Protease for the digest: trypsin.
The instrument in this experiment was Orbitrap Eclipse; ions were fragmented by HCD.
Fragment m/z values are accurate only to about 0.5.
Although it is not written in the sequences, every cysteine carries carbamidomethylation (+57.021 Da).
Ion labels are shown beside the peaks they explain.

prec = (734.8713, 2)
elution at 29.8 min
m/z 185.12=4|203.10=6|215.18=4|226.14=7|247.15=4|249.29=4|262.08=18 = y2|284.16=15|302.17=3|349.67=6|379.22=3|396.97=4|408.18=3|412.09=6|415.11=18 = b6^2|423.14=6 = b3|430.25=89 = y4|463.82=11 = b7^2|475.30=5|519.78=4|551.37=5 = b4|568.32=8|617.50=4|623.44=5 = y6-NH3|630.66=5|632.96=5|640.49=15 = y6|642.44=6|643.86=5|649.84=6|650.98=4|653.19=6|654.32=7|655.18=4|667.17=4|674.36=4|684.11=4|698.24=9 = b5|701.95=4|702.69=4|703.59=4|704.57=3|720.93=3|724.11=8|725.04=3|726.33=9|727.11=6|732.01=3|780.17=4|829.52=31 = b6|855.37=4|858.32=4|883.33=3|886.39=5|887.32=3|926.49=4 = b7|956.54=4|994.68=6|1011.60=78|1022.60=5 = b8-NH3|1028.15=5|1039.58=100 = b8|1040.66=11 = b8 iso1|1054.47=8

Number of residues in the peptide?
12 residues.

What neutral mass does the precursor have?
Mass (neutral) 1467.728 Da, computed as (m/z − 1.00728) × 2.

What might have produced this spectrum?
RHEQFMPIPADK [0.99]

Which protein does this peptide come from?
Protein PRRC2C (Prrc2c, Q3TLH4), residues 1366 to 1377.

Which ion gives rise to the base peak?
m/z 1039.58 = b8; the first 8 residues (RHEQFMPI), charge 1+.

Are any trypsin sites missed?
Yes: after R1 (1 in all).

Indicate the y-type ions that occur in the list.
y2, y4 and y6.